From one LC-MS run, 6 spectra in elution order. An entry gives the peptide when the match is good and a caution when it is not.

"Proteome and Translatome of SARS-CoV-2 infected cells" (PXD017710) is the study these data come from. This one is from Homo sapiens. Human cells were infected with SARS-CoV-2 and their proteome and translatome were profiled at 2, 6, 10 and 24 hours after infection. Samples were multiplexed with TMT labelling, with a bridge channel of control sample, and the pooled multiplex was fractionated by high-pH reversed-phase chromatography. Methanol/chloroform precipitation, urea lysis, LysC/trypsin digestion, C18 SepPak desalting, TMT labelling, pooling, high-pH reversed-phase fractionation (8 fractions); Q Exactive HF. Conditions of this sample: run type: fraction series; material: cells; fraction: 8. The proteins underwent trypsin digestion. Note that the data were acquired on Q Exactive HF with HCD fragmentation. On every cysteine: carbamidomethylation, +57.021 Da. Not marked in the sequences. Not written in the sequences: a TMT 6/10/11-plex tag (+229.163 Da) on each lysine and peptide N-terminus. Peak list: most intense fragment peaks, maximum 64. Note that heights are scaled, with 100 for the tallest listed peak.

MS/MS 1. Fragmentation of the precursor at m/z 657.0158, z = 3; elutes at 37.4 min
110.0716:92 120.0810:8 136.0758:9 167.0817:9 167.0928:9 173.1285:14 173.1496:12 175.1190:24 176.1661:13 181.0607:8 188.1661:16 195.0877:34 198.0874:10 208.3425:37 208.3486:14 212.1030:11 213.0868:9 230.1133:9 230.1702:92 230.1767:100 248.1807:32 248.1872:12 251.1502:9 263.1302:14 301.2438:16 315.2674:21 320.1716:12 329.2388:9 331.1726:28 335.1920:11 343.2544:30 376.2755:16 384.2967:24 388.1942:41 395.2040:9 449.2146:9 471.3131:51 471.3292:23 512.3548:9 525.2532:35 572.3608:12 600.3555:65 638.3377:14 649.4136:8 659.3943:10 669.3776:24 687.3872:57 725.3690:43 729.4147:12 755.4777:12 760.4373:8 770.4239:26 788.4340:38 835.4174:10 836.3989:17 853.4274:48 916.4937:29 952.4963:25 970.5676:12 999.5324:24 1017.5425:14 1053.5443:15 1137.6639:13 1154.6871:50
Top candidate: LQESTQTVQSLHGS[-18.0106]SR
Confidence: weak
Runners-up: LQESTQTVQSLHGSS[-18.0106]R (weak)
Localization is not certain.
Protein: Serine/threonine-protein kinase MRCK beta (CDC42BPB, Q9Y5S2); Protein positions: 461-476
Peak assignments for the leading candidate:
110.0716: immonium H
167.0928: int. HG-CO
175.1190: y1
195.0877: int. HG
212.1030: int. TQ-H2O
230.1133: int. TQ
230.1702: whole tag
251.1502: int. LH
263.1302: y5^2
331.1726: y3
343.2544: b1
388.1942: y4
395.2040: int. SLHG
471.3131: b2
525.2532: y5
572.3608: a3
600.3555: b3
638.3377: y6
659.3943: a4
669.3776: b4-H2O
687.3872: b4
725.3690: y7
760.4373: a5
770.4239: b5-H2O
788.4340: b5
835.4174: y8-H2O
836.3989: y8-NH3
853.4274: y8
916.4937: b6
952.4963: y9
999.5324: b7-H2O
1017.5425: b7
1053.5443: y10

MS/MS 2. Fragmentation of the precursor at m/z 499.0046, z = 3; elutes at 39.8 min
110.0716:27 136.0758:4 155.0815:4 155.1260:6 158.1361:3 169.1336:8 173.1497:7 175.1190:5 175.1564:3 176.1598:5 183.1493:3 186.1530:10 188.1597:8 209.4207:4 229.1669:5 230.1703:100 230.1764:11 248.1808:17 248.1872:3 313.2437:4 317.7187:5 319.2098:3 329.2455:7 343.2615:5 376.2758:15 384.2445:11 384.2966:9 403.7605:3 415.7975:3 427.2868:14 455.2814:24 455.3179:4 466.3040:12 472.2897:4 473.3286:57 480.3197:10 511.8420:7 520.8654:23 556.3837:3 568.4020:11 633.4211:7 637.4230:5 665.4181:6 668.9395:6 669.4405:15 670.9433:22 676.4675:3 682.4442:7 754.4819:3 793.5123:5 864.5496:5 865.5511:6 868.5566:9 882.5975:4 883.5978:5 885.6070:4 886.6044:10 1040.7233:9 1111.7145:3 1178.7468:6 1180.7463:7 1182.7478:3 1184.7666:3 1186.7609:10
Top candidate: PGAPLKPK
Confidence: very strong
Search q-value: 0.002; Protein: Filamin-B (FLNB, O75369); Protein positions: 244-251
Peak assignments:
230.1703: whole tag
376.2758: y1
384.2445: b2
415.7975: y3^2
427.2868: a3
455.2814: b3
455.3179: y2-H2O
473.3286: y2
511.8420: b6^2
520.8654: y5^2
556.3837: y6^2
568.4020: int. PLK
637.4230: a5
665.4181: b5
1040.7233: y5

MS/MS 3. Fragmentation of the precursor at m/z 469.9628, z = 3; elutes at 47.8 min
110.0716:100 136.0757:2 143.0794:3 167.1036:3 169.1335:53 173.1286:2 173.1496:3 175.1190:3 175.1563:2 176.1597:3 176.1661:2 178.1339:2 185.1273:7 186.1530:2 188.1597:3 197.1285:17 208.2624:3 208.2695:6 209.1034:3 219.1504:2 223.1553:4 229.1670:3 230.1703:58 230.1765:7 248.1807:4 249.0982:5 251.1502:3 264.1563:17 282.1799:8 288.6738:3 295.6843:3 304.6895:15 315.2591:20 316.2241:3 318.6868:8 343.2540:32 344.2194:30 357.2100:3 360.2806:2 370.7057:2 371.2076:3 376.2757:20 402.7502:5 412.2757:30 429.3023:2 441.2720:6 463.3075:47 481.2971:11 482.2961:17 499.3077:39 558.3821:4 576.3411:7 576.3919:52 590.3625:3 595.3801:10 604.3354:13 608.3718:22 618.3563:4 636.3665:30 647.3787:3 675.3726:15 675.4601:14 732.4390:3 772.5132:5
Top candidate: LS[-18.0106]SHPVLSK
Confidence: moderate
Runners-up: LSS[-18.0106]HPVLSK (very weak)
Localization is not certain.
Protein: Sorting nexin-5 (SNX5, Q9Y5X3); Protein positions: 150-158
Peak assignments for the leading candidate:
110.0716: immonium H
169.1335: int. PV-CO
197.1285: int. PV
223.1553: y2-H2O^2
230.1703: whole tag
315.2591: a1
318.6868: b4^2
343.2540: b1
376.2757: y1
412.2757: b2
463.3075: y2
481.2971: b3-H2O
499.3077: b3
558.3821: y3-H2O
576.3919: y3
608.3718: a4
618.3563: b4-H2O
636.3665: b4
675.4601: y4
772.5132: y5

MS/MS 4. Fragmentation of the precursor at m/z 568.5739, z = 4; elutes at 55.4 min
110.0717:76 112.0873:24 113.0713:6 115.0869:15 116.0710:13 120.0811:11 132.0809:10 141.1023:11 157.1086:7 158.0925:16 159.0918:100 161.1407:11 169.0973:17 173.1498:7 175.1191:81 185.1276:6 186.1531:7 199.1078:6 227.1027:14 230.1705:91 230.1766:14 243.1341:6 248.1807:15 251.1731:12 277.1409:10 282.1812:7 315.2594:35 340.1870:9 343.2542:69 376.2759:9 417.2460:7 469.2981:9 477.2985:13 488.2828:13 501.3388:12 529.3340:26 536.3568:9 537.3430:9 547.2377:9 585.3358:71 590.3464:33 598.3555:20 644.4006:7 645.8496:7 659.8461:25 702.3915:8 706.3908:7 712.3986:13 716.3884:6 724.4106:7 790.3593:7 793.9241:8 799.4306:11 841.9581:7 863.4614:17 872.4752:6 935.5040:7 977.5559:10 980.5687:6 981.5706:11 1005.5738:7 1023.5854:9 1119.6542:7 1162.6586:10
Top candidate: LWS[-18.0106]NSHRPELVRPALER
Confidence: moderate
Runners-up: LWSNS[-18.0106]HRPELVRPALER (very weak)
Localization is not certain.
Protein: Aldo-keto reductase family 1 member C2 (AKR1C2, P52895); Protein positions: 85-101
Peak assignments for the leading candidate:
110.0717: immonium H
112.0873: immonium R-NH3
141.1023: int. PA-CO
157.1086: y1-H2O
158.0925: y1-NH3
159.0918: immonium W
169.0973: int. PA
175.1191: y1
185.1276: int. AL
199.1078: int. PE-CO
227.1027: int. PE
230.1705: whole tag
243.1341: int. EL
282.1812: int. PAL
315.2594: a1
340.1870: int. PEL
343.2542: b1
417.2460: y3
477.2985: y8^2
488.2828: y4
501.3388: a2
529.3340: b2
585.3358: y5
590.3464: y10^2
598.3555: b3
659.8461: b9^2
712.3986: b4
716.3884: b10^2
724.4106: y6-NH3
799.4306: b5
863.4614: y15-NH3^2
1162.6586: y10-NH3

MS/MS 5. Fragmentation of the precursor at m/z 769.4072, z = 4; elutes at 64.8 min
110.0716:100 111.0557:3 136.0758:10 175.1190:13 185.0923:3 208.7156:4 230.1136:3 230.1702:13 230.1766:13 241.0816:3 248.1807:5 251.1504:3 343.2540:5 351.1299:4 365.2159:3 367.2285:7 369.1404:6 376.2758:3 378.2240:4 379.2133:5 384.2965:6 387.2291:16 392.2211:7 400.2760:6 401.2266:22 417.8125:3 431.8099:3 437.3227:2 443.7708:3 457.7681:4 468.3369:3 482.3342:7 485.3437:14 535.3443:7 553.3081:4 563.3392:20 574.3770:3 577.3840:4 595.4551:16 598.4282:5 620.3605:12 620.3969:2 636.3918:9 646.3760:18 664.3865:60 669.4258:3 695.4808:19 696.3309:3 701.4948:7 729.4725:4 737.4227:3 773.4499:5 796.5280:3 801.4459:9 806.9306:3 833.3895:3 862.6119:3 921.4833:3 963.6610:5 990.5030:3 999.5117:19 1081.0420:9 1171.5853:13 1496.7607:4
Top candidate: LGYTHLYS[-18.0106]STQVSVRPLQHTQYER
Confidence: weak
Runners-up: LGYTHLYSS[-18.0106]TQVSVRPLQHTQYER (weak)
Localization is not certain.
Protein: Dolichyl-diphosphooligosaccharide--protein glycosyltransferase 48 kDa subunit (DDOST, P39656); Protein positions: 397-420
Peak assignments for the leading candidate:
110.0716: immonium H
136.0758: immonium Y
175.1190: y1
230.1136: int. TQ
230.1702: whole tag
251.1504: int. HL
343.2540: b1
392.2211: b5-H2O^2
400.2760: b2
401.2266: b5^2
457.7681: b6^2
535.3443: a3
563.3392: b3
636.3918: a4
646.3760: b4-H2O
664.3865: b4
696.3309: y5
773.4499: a5
801.4459: b5
806.9306: y13^2
833.3895: y6
921.4833: y15^2
990.5030: y17-H2O^2
999.5117: y17^2
1081.0420: y18^2
1171.5853: y9
1496.7607: y12-NH3

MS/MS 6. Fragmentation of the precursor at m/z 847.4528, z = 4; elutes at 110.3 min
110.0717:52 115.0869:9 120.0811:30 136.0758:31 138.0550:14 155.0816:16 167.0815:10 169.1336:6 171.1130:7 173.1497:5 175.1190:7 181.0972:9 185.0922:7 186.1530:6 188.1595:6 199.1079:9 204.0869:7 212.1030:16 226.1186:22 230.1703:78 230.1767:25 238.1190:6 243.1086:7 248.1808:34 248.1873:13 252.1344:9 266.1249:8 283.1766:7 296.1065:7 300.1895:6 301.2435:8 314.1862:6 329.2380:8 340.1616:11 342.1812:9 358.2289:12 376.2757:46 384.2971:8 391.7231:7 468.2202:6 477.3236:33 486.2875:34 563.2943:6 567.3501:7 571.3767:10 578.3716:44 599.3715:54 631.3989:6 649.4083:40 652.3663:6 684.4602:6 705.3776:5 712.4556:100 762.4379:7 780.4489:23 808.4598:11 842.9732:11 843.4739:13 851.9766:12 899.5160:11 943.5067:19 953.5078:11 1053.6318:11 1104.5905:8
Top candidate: QQLLPPFPSLHQSLPQNQCYMATTK picked at isotope +1
Confidence: very strong
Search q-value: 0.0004; Protein: Histone-lysine N-methyltransferase EHMT1 (EHMT1, Q9H9B1); Protein positions: 247-271
Peak assignments:
110.0717: immonium H
120.0811: immonium F
136.0758: immonium Y
167.0815: int. PS-H2O
185.0922: int. PS
226.1186: int. PQ
230.1703: whole tag
243.1086: int. QN
266.1249: int. HQ
340.1616: int. PQN
342.1812: int. PPF
358.2289: b1
376.2757: y1
468.2202: int. PQNQ
477.3236: y2
486.2875: b2
563.2943: int. PSLHQ
571.3767: a3
578.3716: y3
599.3715: b3
631.3989: y4-H2O
649.4083: y4
684.4602: a4
712.4556: b4
762.4379: y5-H2O
780.4489: y5
808.4598: b12^2
842.9732: b13-H2O^2
843.4739: b13-H2O^2 iso1
851.9766: b13^2
899.5160: b14-H2O^2
943.5067: y6
1053.6318: b7